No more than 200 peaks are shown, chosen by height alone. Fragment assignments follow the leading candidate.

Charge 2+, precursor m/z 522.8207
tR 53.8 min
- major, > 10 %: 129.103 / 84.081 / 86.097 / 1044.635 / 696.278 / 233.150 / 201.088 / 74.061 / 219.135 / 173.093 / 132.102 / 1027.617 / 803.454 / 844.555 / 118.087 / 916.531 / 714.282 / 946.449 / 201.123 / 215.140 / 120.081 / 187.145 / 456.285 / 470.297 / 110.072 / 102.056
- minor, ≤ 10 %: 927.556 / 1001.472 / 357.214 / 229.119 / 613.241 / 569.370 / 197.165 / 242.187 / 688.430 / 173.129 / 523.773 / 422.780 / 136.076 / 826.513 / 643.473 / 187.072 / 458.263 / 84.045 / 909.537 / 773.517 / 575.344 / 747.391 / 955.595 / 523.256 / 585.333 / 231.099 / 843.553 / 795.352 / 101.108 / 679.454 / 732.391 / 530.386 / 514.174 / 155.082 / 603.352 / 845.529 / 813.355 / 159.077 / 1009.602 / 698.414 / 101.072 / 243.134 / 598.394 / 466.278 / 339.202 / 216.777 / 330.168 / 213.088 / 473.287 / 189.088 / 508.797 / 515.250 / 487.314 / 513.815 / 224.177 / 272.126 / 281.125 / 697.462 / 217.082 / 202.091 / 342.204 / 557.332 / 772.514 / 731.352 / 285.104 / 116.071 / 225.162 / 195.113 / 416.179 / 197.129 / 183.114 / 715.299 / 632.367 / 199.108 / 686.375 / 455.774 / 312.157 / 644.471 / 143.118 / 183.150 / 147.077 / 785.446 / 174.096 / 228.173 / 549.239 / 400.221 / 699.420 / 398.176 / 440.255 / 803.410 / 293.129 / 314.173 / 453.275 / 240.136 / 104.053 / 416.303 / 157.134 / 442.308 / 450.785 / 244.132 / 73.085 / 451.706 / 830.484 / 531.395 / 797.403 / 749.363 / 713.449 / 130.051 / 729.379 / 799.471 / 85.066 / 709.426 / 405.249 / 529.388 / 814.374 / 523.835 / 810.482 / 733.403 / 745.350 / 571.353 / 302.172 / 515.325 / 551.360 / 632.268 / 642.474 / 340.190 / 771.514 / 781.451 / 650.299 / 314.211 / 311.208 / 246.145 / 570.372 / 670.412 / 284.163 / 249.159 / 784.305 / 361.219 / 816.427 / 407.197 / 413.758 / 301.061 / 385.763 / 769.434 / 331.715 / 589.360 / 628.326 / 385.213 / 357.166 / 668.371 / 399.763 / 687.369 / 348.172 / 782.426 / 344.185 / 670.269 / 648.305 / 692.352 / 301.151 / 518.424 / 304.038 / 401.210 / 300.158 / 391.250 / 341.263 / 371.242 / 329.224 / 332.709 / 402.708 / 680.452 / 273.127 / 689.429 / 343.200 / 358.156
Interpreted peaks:
* 118.09 = y1 +V
* 219.14 = y2 +T
* 348.17 = y3 +E
* 575.34 = y5 +KV
* 688.43 = y6 +I
* 803.45 = y7 +D
* 916.53 = y8 +L
* 242.19 = b2 +KL
* 357.21 = b3 +D
* 470.30 = b4 +I
* 598.39 = b5 +K
* 697.46 = b6 +V
* 826.51 = b7 +E
* 413.76 = b7²⁺
* 927.56 = b8 +T
* 201.12 = y2-H2O
* 330.17 = y3-H2O
* 557.33 = y5-H2O
* 670.41 = y6-H2O
* 785.45 = y7-H2O
* 224.18 = b2-H2O
* 225.16 = b2-NH3
* 339.20 = b3-H2O
* 340.19 = b3-NH3
* 453.28 = b4-NH3
* 679.45 = b6-H2O
* 405.25 = b7-NH3²⁺
* 909.54 = b8-H2O
* 455.77 = b8-NH3²⁺
* 101.11 = a1
* 329.22 = a3
* 513.82 = prec-H2O²⁺
* 1044.64 = prec
* 342.20 = internal-LDI
* 456.29 = internal-DIKV
* 458.26 = internal-KVET
* 74.06 = immonium T
* 84.05 = immonium E-H2O
* 84.08 = immonium K-NH3
* 86.10 = immonium L/I
* 102.06 = immonium E
* 680.45 = b6-H2O+i
* 689.43 = y6+i
Peptide call: KLDIKVETV, secure
PTMs: none
Monoisotopic mass: 1043.6227 Da
Precursor mass error: +4.0 ppm
Share of listed intensity explained: 40%
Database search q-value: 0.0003
Species: Homo sapiens
Observed mass: 1043.627 Da
Order not fixed by the main ion series: none

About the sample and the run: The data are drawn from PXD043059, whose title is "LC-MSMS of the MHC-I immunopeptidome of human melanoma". Origin (species): Homo sapiens. The sample: extract: MHC class I immunoprecipitated peptides. Peptides analyzed as is, no protease digest. What were the spectra measured on? orbitrap.